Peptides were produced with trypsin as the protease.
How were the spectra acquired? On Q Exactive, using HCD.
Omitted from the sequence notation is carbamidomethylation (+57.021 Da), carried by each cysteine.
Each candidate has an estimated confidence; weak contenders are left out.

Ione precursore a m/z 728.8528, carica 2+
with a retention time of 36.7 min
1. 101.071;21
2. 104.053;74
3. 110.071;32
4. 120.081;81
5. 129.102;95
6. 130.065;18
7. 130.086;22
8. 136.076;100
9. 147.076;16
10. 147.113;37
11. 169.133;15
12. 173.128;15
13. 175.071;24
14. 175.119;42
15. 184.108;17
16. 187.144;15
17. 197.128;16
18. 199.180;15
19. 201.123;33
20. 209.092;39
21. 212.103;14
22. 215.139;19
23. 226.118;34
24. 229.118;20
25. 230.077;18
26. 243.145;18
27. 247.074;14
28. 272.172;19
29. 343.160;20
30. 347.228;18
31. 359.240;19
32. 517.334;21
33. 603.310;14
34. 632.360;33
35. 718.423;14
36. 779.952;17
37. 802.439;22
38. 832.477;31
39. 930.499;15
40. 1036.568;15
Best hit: SSMDGFSLN[+0.9840]GLTVK
Assignment confidence: 0.99
Modified residues: deamidation on N9
Precursor mass error: -0.3 ppm
Matched intensity: 42%
Cleavages seen: 7 of 13
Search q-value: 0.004
Peak identities: 104.053 = imm M, 120.081 = imm F, 129.102 = y1-H2O, 130.086 = y1-NH3, 147.076 = a2, 147.113 = y1, 175.071 = b2, 347.228 = y3, 517.334 = y5, 632.360 = y6, 832.477 = y8, 1036.568 = y10